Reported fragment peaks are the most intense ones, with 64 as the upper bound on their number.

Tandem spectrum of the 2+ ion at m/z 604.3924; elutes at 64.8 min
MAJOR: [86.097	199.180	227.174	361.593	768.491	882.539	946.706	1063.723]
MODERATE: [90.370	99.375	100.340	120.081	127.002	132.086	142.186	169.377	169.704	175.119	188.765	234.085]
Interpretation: LLVNPNIIIAK - 90%
Mods: none | Calculated mass: 1206.7700 Da | Explained intensity: 56% | Backbone bonds with an ion: 3 of 10 | Protein's organism: Paramecium tetraurelia | Measured neutral mass: 1206.770 Da | Order not shown by the fragments: P5-K11
Interpreted peaks: [(86.10, "L/I immonium"), (199.18, "a2"), (227.17, "b2"), (768.49, "y7"), (882.54, "y8")]

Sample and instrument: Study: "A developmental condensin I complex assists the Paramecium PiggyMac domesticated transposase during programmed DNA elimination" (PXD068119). Sample from Paramecium tetraurelia. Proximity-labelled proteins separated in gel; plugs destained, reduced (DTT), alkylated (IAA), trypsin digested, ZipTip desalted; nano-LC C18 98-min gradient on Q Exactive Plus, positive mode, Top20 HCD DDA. Enzymatic digestion was performed using trypsin.